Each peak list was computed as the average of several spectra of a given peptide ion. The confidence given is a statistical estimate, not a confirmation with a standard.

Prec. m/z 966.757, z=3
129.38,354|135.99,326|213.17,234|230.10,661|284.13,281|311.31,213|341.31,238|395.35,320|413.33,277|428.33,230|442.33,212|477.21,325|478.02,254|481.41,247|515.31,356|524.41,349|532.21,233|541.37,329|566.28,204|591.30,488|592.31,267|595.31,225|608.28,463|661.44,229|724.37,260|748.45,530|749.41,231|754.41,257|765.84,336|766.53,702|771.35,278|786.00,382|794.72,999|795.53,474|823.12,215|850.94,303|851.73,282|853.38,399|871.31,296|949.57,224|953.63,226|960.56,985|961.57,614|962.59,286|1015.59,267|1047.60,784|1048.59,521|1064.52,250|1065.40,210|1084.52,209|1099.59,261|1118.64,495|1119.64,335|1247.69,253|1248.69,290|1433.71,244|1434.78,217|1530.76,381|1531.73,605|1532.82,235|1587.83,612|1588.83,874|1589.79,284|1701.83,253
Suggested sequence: C(+57.02)SDNMYVTQVIGPGEEASPDSHETFK [almost certain]
Mods: carbamidomethylation on C1
Elemental formula: C122H184N32O46S2
Theoretical neutral mass: 2897.2484 Da
Explained intensity: 51%
Peak labels:
129.38,354 n/a|135.99,326 imm. Y|213.17,234 n/a|230.10,661 n/a|284.13,281 n/a|311.31,213 n/a|341.31,238 n/a|395.35,320 y3|413.33,277 n/a|428.33,230 n/a|442.33,212 n/a|477.21,325 b4|478.02,254 n/a|481.41,247 n/a|515.31,356 n/a|524.41,349 y4|532.21,233 n/a|541.37,329 n/a|566.28,204 n/a|591.30,488 b5-NH3|592.31,267 n/a|595.31,225 n/a|608.28,463 b5|661.44,229 y5|724.37,260 b13-H2O^2|748.45,530 y6|749.41,231 y6 iso1|754.41,257 b6-NH3|765.84,336 y14^2|766.53,702 n/a|771.35,278 b6|786.00,382 n/a|794.72,999 y15^2|795.53,474 n/a|823.12,215 n/a|850.94,303 y16^2|851.73,282 n/a|853.38,399 b7-NH3|871.31,296 n/a|949.57,224 n/a|953.63,226 n/a|960.56,985 y8|961.57,614 y8 iso1|962.59,286 n/a|1015.59,267 n/a|1047.60,784 y9|1048.59,521 y9 iso1|1064.52,250 y20^2|1065.40,210 n/a|1084.52,209 n/a|1099.59,261 b9|1118.64,495 y10|1119.64,335 n/a|1247.69,253 y11|1248.69,290 n/a|1433.71,244 y13|1434.78,217 y13 iso1|1530.76,381 y14|1531.73,605 n/a|1532.82,235 n/a|1587.83,612 y15|1588.83,874 n/a|1589.79,284 n/a|1701.83,253 n/a

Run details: The sample is from Zea mays. The experiment used HCD for fragmentation. Fragment masses are of low resolution, good to about 0.5 m/z.